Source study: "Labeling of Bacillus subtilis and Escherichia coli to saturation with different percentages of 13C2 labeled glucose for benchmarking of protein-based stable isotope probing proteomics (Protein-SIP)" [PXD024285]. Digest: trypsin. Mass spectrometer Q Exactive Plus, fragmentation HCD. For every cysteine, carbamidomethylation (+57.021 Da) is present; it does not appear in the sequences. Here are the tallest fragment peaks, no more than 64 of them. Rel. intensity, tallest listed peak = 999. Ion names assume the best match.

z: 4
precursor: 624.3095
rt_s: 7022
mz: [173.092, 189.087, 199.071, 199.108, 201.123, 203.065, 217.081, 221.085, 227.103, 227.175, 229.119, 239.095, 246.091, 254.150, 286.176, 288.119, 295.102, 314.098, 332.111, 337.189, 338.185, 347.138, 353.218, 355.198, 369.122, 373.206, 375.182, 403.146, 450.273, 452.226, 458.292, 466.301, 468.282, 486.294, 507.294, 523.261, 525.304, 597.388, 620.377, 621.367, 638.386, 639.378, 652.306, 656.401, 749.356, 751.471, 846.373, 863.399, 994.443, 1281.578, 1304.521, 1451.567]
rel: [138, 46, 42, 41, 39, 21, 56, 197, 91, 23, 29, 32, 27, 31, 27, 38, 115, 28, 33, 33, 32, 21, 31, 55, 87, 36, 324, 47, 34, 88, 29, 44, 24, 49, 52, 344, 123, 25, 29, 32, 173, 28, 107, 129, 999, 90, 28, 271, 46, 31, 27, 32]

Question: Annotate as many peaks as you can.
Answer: 338.185 is y2 +YR, 452.226 is y3 +N, 523.261 is y4 +A, 652.306 is y5 +E, 749.356 is y6 +P, 375.182 is y6²⁺, 863.399 is y7 +N, 994.443 is y8 +M, 173.092 is b2 +TA, 286.176 is b3 +I, 373.206 is b4 +S, 486.294 is b5 +L, 656.401 is b7 +LG, 846.373 is y7-NH3, 355.198 is b4-H2O, 468.282 is b5-H2O, 638.386 is b7-H2O, 751.471 is b8-H2O, 189.087 is internal SE-CO, 199.071 is internal SE-H2O, 199.108 is internal PE-CO, 201.123 is internal IS, 203.065 is internal DS, 217.081 is internal SE, 227.103 is internal PE, 227.175 is internal LL, 229.119 is internal LD, 246.091 is internal MN, 288.119 is internal SEA, 314.098 is internal DSE-H2O, 332.111 is internal DSE, 347.138 is internal TMN, 403.146 is internal DSEA

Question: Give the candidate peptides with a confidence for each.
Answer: TAISLLGLLDSEADTMNPEANYR
Certainty: confident, 99%

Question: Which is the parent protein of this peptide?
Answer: Citrate synthase 2 (citZ, P39120, Bacillus subtilis), residues 96 to 118.